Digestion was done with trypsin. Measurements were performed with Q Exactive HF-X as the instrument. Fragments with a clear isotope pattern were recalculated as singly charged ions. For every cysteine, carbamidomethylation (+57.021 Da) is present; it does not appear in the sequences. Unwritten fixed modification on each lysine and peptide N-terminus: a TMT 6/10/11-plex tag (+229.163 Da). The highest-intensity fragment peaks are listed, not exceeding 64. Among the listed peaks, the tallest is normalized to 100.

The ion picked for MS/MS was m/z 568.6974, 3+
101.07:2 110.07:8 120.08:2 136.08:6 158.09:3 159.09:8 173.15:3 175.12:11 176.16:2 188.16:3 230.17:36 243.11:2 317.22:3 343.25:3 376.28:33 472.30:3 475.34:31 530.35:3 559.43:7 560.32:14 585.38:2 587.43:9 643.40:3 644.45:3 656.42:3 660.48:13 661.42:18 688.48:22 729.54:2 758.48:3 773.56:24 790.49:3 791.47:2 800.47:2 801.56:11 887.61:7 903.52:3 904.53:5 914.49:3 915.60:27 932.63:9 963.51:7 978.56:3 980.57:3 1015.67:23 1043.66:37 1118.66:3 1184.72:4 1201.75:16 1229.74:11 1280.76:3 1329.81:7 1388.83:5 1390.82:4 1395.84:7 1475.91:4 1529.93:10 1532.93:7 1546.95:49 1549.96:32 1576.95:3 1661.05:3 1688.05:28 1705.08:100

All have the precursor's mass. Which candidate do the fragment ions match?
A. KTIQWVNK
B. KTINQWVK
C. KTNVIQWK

Answer: B

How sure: high
Peak labels: 1043.66 = b5+, 230.17 = whole tag, 376.28 = y1+, 475.34 = y2+, 915.60 = b4+, 773.56 = a3+, 1015.67 = a5+, 688.48 = b2+, 661.42 = y3+, 1201.75 = a6+, 660.48 = a2+, 1229.74 = b6+, 801.56 = b3+, 587.43 = b1+, 159.09 = W immonium, 887.61 = a4+, 559.43 = a1+, 903.52 = y5+, 101.07 = Q immonium